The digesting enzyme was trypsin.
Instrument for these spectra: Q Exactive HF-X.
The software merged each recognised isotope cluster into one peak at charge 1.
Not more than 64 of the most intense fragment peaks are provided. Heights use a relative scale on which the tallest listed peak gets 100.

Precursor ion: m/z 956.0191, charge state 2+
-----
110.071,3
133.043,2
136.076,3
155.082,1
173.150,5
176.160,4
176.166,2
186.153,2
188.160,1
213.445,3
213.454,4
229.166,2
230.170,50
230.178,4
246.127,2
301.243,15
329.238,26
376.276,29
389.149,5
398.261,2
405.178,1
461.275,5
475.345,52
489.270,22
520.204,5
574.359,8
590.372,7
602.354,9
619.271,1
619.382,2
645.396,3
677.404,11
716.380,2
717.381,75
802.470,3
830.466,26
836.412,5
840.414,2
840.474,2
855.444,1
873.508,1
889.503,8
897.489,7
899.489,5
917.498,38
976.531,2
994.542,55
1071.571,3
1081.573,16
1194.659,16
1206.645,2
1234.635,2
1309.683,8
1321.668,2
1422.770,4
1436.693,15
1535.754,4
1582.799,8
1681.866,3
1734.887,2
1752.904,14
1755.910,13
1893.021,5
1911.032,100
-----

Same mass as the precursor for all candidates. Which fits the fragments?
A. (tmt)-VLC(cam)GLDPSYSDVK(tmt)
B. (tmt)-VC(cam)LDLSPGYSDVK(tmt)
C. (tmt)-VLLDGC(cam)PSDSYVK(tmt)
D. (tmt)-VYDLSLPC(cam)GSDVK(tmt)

Final answer: B, (tmt)-VC(cam)LDLSPGYSDVK(tmt).

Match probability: 99%
Explained peaks: imm C(cam) (133.04), imm Y (136.08), int PG (155.08), tag ion (230.17), a1 (301.24), b1 (329.24), y1 (376.28), int C(cam)LD (389.15), int SPGY (405.18), a2 (461.28), y2 (475.35), b2 (489.27), int PGYSD (520.20), a3 (574.36), y3 (590.37), b3 (602.35), int PGYSDV (619.27), y4 (677.40), b4 (717.38), a5 (802.47), b5 (830.47), y5 (840.47), a6 (889.50), y6 (897.49), b6-18 (899.49), b6 (917.50), y7-18 (976.53), y7 (994.54), b8 (1071.57), y8 (1081.57), y9 (1194.66), a9 (1206.65), b9 (1234.64), y10 (1309.68), b10 (1321.67), y11 (1422.77), b11 (1436.69), b12 (1535.75), y12 (1582.80), p (1911.03)